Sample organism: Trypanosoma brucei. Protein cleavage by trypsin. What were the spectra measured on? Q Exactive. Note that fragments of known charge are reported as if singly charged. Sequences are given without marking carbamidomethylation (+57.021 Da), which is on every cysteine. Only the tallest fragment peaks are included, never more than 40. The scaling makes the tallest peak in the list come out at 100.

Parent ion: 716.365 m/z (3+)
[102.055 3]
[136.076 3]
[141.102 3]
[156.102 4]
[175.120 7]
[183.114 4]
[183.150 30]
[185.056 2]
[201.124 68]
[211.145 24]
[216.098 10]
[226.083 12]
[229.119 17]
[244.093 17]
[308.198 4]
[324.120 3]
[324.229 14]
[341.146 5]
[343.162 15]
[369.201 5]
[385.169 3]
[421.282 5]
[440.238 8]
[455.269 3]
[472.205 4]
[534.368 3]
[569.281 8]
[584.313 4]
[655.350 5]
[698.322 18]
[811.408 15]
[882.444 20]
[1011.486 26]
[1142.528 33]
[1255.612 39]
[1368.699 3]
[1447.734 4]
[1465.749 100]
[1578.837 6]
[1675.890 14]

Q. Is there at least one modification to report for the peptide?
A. No, there is none to report.

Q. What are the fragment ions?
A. 102.055 is E immonium, 175.120 is y1, 183.150 is internal PL-CO, 201.124 is a2, 211.145 is internal PL, 216.098 is internal NE-CO, 226.083 is internal NE-H2O, 229.119 is b2, 244.093 is internal NE, 308.198 is internal PLP, 324.229 is internal LPI, 341.146 is internal NEP, 343.162 is b3, 369.201 is y3, 421.282 is internal PLPI, 440.238 is y4, 455.269 is internal PILM, 472.205 is b4, 534.368 is internal PLPIL, 569.281 is y5, 584.313 is internal PILME, 655.350 is internal PILMEA, 698.322 is y6, 811.408 is y7, 882.444 is y8, 1011.486 is y9, 1142.528 is y10, 1255.612 is y11, 1368.699 is y12, 1447.734 is y13-H2O, 1465.749 is y13, 1675.890 is y15

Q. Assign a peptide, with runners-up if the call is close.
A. DINEPLPILMEAIEEAGHR 99%

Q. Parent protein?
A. phosphopyruvate hydratase (Tb10.70.4740, Q38BV6), residues 217 to 235.

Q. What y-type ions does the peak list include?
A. y1, y3, y4, y5, y6, y7, y8, y9, y10, y11, y12, y13 and y15.

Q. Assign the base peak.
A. m/z 1465.749 is labelled y13, which refers to the last 13 residues (PILMEAIEEAGHR), charge 1+.